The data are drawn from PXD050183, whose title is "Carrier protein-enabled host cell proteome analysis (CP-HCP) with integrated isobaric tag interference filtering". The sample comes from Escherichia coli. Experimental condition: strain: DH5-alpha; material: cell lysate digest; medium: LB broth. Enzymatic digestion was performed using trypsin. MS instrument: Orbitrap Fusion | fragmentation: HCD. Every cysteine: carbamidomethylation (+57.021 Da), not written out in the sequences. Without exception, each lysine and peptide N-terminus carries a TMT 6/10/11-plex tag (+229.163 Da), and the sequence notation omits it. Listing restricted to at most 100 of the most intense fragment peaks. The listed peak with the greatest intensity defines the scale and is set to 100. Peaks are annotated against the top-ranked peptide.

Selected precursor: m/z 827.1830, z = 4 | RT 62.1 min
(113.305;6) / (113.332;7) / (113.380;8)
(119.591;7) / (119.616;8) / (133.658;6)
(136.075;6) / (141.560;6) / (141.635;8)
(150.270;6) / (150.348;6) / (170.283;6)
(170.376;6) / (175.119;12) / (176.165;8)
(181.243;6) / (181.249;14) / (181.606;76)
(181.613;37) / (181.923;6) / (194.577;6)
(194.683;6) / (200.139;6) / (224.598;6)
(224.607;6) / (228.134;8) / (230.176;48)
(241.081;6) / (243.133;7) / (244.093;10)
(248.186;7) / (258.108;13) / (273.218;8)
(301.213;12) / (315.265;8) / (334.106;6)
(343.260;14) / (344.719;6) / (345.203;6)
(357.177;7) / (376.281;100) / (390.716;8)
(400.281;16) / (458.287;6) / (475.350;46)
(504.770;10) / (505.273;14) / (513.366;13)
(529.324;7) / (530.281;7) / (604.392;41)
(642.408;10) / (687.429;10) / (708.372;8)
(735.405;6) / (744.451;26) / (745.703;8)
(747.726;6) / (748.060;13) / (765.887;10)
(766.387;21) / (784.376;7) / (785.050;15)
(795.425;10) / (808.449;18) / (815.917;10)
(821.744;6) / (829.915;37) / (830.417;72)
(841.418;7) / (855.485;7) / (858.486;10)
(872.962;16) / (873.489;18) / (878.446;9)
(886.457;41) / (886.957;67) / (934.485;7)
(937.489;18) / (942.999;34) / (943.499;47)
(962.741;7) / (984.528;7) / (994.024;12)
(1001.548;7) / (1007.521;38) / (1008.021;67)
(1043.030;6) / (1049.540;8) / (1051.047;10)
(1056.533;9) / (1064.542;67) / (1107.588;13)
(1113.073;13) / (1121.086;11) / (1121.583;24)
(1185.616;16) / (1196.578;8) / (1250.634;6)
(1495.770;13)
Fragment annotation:
* 376.281 = y1 +K
* 475.350 = y2 +V
* 604.392 = y3 +E
* 808.449 = y5 +GM(ox)
* 937.489 = y6 +E
* 301.213 = b1 +A
* 400.281 = b2 +V
* 513.366 = b3 +I
* 642.408 = b4 +E
* 858.486 = b6 +SE
* 708.372 = b11++
* 765.887 = b12++ +D
* 829.915 = b13++ +Q
* 886.457 = b14++ +L
* 942.999 = b15++ +L
* 1007.521 = b16++ +E
* 1064.542 = b17++ +N
* 1121.086 = b18++ +L
* 687.429 = y4-CH4SO
* 744.451 = y5-CH4SO
* 873.489 = y6-CH4SO
* 1001.548 = y7-CH4SO
* 934.485 = b15-NH3++
* 273.218 = a1
* 334.106 = internal-EGM(ox)
* 357.177 = internal-DQL
* 830.417 = b13++ iso1
* 886.957 = b14++ iso1
* 943.499 = b15++ iso1
* 1008.021 = b16++ iso1
* 1121.583 = b18++ iso1
Assignment: AVIESENSAERDQLLENLQEGM(ox)EVK
P(correct): 99%
Formula: C133[13C]8H235N35[15N]2O51S
Calculated monoisotopic mass: 3304.6862 Da
Mass error: +5.0 ppm
Matched intensity: 55%
Cleavages seen: 18 of 24
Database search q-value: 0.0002
Species: Escherichia coli
Precursor neutral mass: 3304.703 Da
Order not fixed by the main ion series: S5-E6, N7-R11, G21-M22